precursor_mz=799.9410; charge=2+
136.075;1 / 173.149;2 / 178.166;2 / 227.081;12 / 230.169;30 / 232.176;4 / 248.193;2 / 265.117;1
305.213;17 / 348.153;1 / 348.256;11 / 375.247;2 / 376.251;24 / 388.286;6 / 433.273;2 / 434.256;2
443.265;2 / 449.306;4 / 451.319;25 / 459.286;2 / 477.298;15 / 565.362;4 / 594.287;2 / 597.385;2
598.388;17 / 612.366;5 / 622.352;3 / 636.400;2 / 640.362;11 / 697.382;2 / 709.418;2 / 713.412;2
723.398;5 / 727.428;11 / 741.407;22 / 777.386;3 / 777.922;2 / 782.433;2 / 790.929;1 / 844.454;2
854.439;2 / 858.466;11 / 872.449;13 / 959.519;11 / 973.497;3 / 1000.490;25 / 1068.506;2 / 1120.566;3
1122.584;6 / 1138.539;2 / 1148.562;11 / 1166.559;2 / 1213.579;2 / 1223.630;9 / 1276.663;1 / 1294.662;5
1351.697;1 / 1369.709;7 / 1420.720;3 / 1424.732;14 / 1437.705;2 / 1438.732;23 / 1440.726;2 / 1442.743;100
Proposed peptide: [+304.2071]-ATYTMEFK[+304.2071] (prob. 99%)
Mods: a TMTpro tag on the N-terminus and a TMTpro tag on K8 | Theoretical neutral mass: 1597.8671 Da | Intensity explained: 47% | Bonds covered: 7 of 7 | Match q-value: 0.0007 | Precursor neutral mass: 1597.867 Da
Ion assignments:
136.075;1 immonium Y / 173.149;2 ? / 178.166;2 ? / 227.081;12 ? / 230.169;30 ? / 232.176;4 ? / 248.193;2 ? / 265.117;1 internal TY
305.213;17 cleaved tag / 348.153;1 ? / 348.256;11 a1 / 375.247;2 ? / 376.251;24 b1 / 388.286;6 ? / 433.273;2 ? / 434.256;2 ?
443.265;2 ? / 449.306;4 a2 / 451.319;25 y1 / 459.286;2 b2-H2O / 477.298;15 b2 / 565.362;4 ? / 594.287;2 ? / 597.385;2 ?
598.388;17 y2 / 612.366;5 a3 / 622.352;3 b3-H2O / 636.400;2 ? / 640.362;11 b3 / 697.382;2 ? / 709.418;2 y3-H2O / 713.412;2 a4
723.398;5 b4-H2O / 727.428;11 y3 / 741.407;22 b4 / 777.386;3 ? / 777.922;2 ? / 782.433;2 ? / 790.929;1 p-H2O++ / 844.454;2 a5
854.439;2 b5-H2O / 858.466;11 y4 / 872.449;13 b5 / 959.519;11 y5 / 973.497;3 ? / 1000.490;25 ? / 1068.506;2 ? / 1120.566;3 a7
1122.584;6 y6 / 1138.539;2 ? / 1148.562;11 b7 / 1166.559;2 ? / 1213.579;2 ? / 1223.630;9 y7 / 1276.663;1 ? / 1294.662;5 ?
1351.697;1 ? / 1369.709;7 ? / 1420.720;3 ? / 1424.732;14 ? / 1437.705;2 ? / 1438.732;23 ? / 1440.726;2 ? / 1442.743;100 ?

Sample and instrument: Protein digestion was performed with trypsin. Measurements were performed with Orbitrap Exploris 480 as the instrument. Processing: isotope clusters collapsed and converted to charge 1; other peaks left as measured.